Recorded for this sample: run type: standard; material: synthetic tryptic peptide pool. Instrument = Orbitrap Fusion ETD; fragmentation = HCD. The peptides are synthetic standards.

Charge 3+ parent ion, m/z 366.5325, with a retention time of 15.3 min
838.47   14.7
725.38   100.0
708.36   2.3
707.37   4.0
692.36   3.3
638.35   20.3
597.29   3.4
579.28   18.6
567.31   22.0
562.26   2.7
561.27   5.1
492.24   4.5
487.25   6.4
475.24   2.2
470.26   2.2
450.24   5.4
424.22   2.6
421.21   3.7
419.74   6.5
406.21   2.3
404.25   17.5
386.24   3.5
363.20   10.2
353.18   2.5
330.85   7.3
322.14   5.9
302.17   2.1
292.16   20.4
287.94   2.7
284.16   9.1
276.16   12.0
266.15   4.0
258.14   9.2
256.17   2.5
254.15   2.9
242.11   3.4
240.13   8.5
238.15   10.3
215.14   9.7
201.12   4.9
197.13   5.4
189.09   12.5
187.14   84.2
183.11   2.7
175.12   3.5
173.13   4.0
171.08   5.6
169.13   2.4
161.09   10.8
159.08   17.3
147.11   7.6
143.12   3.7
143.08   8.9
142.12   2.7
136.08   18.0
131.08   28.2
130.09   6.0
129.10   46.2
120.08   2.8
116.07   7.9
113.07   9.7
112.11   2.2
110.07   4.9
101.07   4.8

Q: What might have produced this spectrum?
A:
#1 ASTISAYKEK 99%

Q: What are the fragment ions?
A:
129.10 y1-H2O
130.09 y1-NH3
131.08 a2
136.08 imm. Y
147.11 y1
159.08 b2
161.09 int(ST-CO)
171.08 int(ST-H2O)
173.13 int(IS-CO)
183.11 int(IS-H2O)
187.14 int(TI-CO)
189.09 int(ST)
197.13 int(TI-H2O)
201.12 int(IS)
215.14 int(TI)
242.11 b3-H2O
258.14 y2-H2O
276.16 y2
284.16 y4^2
292.16 int(YK)
302.17 int(STI)
322.14 int(SAY)
363.20 y6^2
386.24 y3-H2O
404.25 y3
419.74 y7^2
421.21 int(YKE)
450.24 int(SAYK)
470.26 y8^2
492.24 int(AYKE)
567.31 y4
638.35 y5
707.37 y6-H2O
708.36 y6-H2O isotope
725.38 y6
838.47 y7

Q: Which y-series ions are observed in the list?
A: y1, y2, y3, y4, y5, y6, y7 and y8.

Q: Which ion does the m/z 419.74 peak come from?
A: The ion y7^2 gives the peak at m/z 419.74; it corresponds to the last 7 residues (ISAYKEK), charge 2+.